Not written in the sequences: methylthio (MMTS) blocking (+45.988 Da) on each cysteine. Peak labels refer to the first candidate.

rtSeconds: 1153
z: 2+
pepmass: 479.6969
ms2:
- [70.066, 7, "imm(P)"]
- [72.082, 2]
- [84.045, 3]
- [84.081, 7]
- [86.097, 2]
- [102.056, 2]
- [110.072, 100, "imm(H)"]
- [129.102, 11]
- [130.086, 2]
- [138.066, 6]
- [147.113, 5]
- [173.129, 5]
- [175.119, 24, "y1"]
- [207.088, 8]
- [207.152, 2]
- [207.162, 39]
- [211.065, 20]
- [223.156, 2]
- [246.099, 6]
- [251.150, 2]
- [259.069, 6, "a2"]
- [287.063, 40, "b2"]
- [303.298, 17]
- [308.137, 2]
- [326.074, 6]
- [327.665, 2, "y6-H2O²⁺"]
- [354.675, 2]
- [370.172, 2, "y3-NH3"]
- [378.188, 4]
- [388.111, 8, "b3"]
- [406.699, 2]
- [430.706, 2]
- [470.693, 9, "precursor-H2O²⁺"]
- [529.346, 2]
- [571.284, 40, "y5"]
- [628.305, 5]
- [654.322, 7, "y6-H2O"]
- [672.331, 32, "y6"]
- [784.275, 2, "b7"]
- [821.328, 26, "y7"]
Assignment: HCTPSPDR, 95%
PTMs: only the fixed ones
Formula: C37H59N13O13S2
Theoretical neutral mass: 957.3797 Da
Share of listed intensity explained: 65%
Bonds covered: 4 of 7
Protein: RNA-binding protein 15 (Rbm15, Q0VBL3)
Position in protein: 666-673
Protein's organism: Mus musculus
Observed mass: 957.379 Da

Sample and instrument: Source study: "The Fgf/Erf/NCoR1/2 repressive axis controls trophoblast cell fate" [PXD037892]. The origin of the sample is Mus musculus. Recorded for this sample: strain: TSGFP trophoblast stem cell line; material: trophoblast stem cells; genotype: Tbl1x-3xFlag overexpression; treatment: PD0325901; dose: 3 µM; extract: anti-FLAG co-immunoprecipitation of nuclear extract, on-bead digest; method: Q Exactive HF. Proteolytic enzyme: trypsin. Fragmented by HCD.